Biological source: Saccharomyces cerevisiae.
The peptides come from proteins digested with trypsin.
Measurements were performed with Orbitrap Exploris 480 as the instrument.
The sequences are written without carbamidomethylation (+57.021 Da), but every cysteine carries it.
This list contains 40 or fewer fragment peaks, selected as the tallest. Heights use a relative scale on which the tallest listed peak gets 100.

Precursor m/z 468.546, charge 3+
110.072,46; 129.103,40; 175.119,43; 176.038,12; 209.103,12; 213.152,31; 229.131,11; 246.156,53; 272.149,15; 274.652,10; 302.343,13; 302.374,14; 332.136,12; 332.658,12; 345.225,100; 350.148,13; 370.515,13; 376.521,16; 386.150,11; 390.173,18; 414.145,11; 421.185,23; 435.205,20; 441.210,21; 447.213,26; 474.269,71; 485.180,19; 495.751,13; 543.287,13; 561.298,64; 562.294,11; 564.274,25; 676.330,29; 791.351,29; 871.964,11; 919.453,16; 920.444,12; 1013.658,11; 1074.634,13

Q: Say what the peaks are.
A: 345.225 y3; 474.269 y4; 561.298 y5; 246.156 y2; 110.072 immonium H; 175.119 y1; 676.330 y6; 791.351 y7; 447.213 precursor-CH4SO+++; 564.274 y10++; 421.185 b4-CH4SO; 485.180 b4; 919.453 y8; 376.521 y10+++; 272.149 y5-H2O++; 350.148 b3-CH4SO; 495.751 y9++; 543.287 y5-H2O; 176.038 b1; 209.103 int(HA); 229.131 y2-NH3; 414.145 b3; 386.150 a3

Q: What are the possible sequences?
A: [+27.9949]-M[+15.9949]THAKDDSEVAR
Conf.: 90%